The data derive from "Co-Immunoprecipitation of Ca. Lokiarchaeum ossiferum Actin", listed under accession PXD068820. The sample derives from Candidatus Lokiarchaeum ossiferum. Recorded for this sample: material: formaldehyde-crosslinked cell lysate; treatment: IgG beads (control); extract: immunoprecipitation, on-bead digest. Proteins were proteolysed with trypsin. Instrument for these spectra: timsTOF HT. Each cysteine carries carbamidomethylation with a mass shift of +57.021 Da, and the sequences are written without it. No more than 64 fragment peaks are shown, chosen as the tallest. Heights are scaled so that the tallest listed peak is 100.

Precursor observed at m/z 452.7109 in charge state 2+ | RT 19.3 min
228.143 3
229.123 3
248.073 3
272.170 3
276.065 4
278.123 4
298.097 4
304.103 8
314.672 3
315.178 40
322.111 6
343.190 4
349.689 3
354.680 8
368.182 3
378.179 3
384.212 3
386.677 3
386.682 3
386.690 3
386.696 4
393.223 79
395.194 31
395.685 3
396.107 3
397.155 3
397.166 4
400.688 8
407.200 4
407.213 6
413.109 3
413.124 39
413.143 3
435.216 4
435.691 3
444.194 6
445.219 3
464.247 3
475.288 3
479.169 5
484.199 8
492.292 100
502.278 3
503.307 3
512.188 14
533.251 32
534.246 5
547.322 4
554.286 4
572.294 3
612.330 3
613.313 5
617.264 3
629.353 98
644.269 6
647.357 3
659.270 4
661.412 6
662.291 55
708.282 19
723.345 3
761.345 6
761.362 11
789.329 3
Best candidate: DCHVFAR
Est. probability: 0.99
Modifications: only the fixed ones
Elemental formula: C38H57N13O11S
Calculated monoisotopic mass: 903.4021 Da
Precursor error: +5.7 ppm
Matched intensity: 60%
Cleavages seen: 4 of 6
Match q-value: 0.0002
Taxon: Candidatus Lokiarchaeum
Interpreted peaks:
228.143 → y2-H2O
248.073 → a2
276.065 → b2
298.097 → CH internal
315.178 → y5(2+)
386.682 → y6-NH3(2+)
393.223 → y3
395.194 → y6(2+)
397.166 → CHV internal
413.124 → b3
444.194 → p-NH3(2+)
484.199 → a4
492.292 → y4
512.188 → b4
612.330 → y5-NH3
629.353 → y5